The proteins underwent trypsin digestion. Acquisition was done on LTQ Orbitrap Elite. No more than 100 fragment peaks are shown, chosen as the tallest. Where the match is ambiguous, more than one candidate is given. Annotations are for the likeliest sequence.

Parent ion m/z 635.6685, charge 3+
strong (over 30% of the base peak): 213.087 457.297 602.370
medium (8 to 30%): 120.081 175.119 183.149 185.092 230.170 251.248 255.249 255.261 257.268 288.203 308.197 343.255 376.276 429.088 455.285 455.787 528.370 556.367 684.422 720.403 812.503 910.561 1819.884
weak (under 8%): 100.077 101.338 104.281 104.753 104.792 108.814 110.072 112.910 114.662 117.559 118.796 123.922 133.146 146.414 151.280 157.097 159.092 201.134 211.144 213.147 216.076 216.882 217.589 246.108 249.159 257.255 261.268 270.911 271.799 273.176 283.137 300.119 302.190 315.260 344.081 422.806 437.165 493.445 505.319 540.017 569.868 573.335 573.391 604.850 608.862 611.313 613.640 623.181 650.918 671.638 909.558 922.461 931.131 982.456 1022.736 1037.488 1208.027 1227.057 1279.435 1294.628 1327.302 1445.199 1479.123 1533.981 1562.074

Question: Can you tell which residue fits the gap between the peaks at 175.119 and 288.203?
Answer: gap=113.084; residue=leucine or isoleucine (L/I); residue mass=113.084

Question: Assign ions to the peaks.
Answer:
| m/z | ion |
|---|---|
| 175.119 | y1+ |
| 288.203 | y2+ |
| 573.335 | y5+ |
| 720.403 | y6+ |
| 922.461 | y8+ |
| 1037.488 | y9+ |
| 343.255 | b1+ |
| 457.297 | b2+ |
| 556.367 | b3+ |
| 684.422 | b4+ |
| 315.260 | a1+ |
| 528.370 | a3+ |
| 300.119 | int PSD |
| 120.081 | immonium F |
| 230.170 | tag ion |

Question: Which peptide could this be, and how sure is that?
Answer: [TMT6plex]-LNVQPSDSDFAVDIR
Confidence: 99%

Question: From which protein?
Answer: UDP-glucose ceramide glucosyltransferase-like 1 (A0A3Q2CD61), residues 429 to 443 (not unique: other genes encoding it, 1).

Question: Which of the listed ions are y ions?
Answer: y1, y2, y5, y6, y8 and y9.